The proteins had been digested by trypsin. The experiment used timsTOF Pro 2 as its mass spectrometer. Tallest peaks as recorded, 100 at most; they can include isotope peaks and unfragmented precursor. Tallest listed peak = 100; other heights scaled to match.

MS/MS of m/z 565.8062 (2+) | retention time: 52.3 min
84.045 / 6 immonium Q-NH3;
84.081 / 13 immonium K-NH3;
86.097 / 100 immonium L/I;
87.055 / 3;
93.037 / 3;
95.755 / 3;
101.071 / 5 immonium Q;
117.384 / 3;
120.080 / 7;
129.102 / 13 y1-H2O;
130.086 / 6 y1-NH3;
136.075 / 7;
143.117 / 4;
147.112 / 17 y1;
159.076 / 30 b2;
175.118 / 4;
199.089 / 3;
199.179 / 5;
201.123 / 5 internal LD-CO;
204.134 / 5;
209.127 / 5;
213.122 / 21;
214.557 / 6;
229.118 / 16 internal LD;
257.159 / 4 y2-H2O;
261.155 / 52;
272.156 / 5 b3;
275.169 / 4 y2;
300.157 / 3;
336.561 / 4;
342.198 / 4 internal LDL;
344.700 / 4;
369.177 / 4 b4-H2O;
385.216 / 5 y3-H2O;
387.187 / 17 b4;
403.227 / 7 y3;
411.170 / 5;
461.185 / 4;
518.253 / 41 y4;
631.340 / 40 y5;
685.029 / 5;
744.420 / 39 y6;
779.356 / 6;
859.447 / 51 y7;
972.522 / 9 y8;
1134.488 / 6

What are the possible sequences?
{"SALDLLDQQK": "very high"}

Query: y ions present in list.
y1, y2, y3, y4, y5, y6, y7 and y8.